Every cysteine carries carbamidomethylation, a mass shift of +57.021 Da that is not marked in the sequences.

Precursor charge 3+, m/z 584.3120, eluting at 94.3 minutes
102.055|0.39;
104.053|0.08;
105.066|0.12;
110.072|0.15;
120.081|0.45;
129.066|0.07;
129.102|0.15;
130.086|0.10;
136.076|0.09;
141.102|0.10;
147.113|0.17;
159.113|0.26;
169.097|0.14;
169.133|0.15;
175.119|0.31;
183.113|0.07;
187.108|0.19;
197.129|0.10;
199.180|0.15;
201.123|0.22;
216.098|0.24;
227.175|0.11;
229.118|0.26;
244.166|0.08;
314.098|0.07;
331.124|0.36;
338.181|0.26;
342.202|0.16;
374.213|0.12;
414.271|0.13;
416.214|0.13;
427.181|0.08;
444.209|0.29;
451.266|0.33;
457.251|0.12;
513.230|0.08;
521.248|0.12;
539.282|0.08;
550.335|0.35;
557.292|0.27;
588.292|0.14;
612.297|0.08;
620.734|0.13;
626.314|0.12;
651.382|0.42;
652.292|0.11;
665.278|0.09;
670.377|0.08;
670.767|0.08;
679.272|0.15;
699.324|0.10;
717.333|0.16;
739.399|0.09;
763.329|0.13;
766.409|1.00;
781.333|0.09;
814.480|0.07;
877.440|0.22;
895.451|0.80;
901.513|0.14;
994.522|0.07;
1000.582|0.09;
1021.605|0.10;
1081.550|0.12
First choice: SQDILLSVEN(+0.98)TVIYR
Certainty: 0.99
Mods: deamidation on N10; Precursor error: -0.4 ppm; Share of listed intensity explained: 65%; Bonds covered: 13 of 14; From protein: Vitamin K-dependent protein S (PROS1, P07225); Residues: 547-561; Taxon: Homo sapiens; Order not fixed by the main ion series: S1-Q2
Fragment matches:
* 102.055 = immonium E
* 136.076 = immonium Y
* 159.113 = internal-SV-CO
* 169.097 = internal-SV-H2O
* 175.119 = y_1
* 183.113 = internal-LS-H2O
* 187.108 = internal-SV
* 199.180 = internal-IL-CO
* 201.123 = internal-LS
* 216.098 = b_2
* 227.175 = internal-IL
* 229.118 = internal-DI
* 314.098 = b_3-NH3
* 331.124 = b_3
* 338.181 = y_2
* 342.202 = internal-DIL
* 416.214 = a_4
* 427.181 = b_4-NH3
* 444.209 = b_4
* 451.266 = y_3
* 539.282 = b_5-H2O
* 550.335 = y_4
* 557.292 = b_5
* 651.382 = y_5
* 670.377 = b_6
* 739.399 = b_7-H2O
* 766.409 = y_6
* 877.440 = y_7-H2O
* 895.451 = y_7
* 994.522 = y_8
* 1081.550 = y_9

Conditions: The analysed material came from Homo sapiens. Conditions of this sample: extract: depleted plasma, basic reversed-phase peptide fraction; fraction: 7. Digested with trypsin. The fragmentation method was HCD.